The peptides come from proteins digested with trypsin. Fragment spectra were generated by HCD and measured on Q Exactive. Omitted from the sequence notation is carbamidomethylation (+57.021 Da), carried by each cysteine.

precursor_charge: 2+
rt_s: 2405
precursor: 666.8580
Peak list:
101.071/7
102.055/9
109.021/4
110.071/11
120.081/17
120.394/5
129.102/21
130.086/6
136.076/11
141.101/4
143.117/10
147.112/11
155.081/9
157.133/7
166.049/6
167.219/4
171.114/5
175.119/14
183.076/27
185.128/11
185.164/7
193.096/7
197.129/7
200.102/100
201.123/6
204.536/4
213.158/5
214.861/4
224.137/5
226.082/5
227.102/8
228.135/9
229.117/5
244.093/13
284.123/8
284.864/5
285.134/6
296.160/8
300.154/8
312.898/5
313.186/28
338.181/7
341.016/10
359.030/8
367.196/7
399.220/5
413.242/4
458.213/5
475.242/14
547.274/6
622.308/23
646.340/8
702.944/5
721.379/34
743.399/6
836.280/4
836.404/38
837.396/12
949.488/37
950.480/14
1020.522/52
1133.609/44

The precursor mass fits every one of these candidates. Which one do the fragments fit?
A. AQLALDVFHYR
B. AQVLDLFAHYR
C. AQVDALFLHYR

Selected: A, AQLALDVFHYR.

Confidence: very high, 99%
Peak identities: imm. Q 101.071; imm. H 110.071; imm. F 120.081; imm. Y 136.076; int. LA-28 157.133; y1 175.119; b2-17 183.076; int. LA 185.128; b2 200.102; int. LD-28 201.123; int. LD 229.117; int. FH 285.134; b3-17 296.160; int. ALD 300.154; b3 313.186; y2 338.181; b4-17 367.196; int. ALDV 399.220; int. LALD 413.242; y3-17 458.213; y3 475.242; y4 622.308; y5 721.379; y6 836.404; y7 949.488; y8 1020.522; y9 1133.609